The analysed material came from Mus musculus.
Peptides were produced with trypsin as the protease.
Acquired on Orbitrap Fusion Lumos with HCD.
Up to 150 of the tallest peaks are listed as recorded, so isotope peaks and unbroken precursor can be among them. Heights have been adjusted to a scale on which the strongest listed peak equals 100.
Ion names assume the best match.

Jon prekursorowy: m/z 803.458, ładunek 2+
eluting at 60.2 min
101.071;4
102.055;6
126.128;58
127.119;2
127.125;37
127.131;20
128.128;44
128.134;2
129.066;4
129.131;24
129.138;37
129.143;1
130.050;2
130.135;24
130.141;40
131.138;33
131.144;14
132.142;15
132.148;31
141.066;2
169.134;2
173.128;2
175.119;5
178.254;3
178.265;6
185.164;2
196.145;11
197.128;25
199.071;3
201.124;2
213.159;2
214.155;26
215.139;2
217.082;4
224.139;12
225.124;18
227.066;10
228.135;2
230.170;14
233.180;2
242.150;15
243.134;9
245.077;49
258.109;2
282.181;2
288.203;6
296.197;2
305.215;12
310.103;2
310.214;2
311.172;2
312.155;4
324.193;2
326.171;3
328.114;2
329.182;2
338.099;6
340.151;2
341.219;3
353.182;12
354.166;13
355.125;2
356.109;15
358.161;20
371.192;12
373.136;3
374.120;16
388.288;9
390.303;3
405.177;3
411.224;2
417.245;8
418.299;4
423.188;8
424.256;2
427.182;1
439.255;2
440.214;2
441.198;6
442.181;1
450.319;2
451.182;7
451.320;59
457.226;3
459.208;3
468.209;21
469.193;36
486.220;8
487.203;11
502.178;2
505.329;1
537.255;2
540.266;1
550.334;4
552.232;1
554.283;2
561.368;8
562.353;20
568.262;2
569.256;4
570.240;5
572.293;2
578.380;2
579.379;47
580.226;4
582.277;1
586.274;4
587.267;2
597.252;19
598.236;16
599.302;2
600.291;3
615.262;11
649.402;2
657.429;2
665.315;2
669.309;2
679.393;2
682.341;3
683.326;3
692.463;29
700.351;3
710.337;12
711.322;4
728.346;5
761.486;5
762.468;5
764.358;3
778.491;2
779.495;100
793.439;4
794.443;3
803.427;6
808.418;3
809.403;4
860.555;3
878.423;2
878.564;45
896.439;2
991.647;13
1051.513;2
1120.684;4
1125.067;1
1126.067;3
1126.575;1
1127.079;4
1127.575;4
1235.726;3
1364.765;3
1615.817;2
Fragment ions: y1 at 451.32 | y2 at 579.38 | y3 at 692.46 | y4 at 779.50 | y5 at 878.56 | y6 at 991.65 | y7 at 1120.68 | y8 at 1235.73 | y9 at 1364.77 | b2 at 242.15 | b3 at 371.19 | b4 at 486.22 | b5 at 615.26 | b6 at 728.35 | y2-H2O at 561.37 | y2-NH3 at 562.35 | y4-H2O at 761.49 | y4-NH3 at 762.47 | y5-H2O at 860.56 | b2-H2O at 224.14 | b2-NH3 at 225.12 | b3-H2O at 353.18 | b3-NH3 at 354.17 | b4-H2O at 468.21 | b4-NH3 at 469.19 | b5-H2O at 597.25 | b5-NH3 at 598.24 | b6-H2O at 710.34 | b6-NH3 at 711.32 | b7-H2O at 809.40 | b8-H2O at 896.44 | a1 at 101.07 | a2 at 214.16 | a5 at 587.27 | a6 at 700.35 | SL-CO internal at 173.13 | LV-CO internal at 185.16 | SL internal at 201.12 | LV internal at 213.16 | LE-CO internal at 215.14 | ED-CO internal at 217.08 | ED-H2O internal at 227.07 | LE internal at 243.13 | ED internal at 245.08 | SLQ-H2O internal at 311.17 | SLQ internal at 329.18 | LED-H2O internal at 340.15 | EDE-H2O internal at 356.11 | LED internal at 358.16 | EDE internal at 374.12 | DELV internal at 457.23 | LEDE internal at 487.20 | imm(E) at 102.06 | intact tag at 305.22 | reporter ion at 126.13 | reporter ion at 127.12 | reporter ion at 127.13 | reporter ion at 127.13 | reporter ion at 128.13 | reporter ion at 128.13 | reporter ion at 129.13 | reporter ion at 129.14 | reporter ion at 129.14 | reporter ion at 130.14 | reporter ion at 130.14 | reporter ion at 131.14 | reporter ion at 131.14 | reporter ion at 132.14 | reporter ion at 132.15
Peptide call: QLEDELVSLQK(+304.21), probability 0.99
Mods: a TMTpro tag on K11 | Theoretical neutral mass: 1604.8946 Da | Intensity explained: 80% | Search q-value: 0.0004 | Protein: Tropomyosin alpha-1 chain (Tpm1, P58771) | Protein positions: 38-48 | Taxon: Mus musculus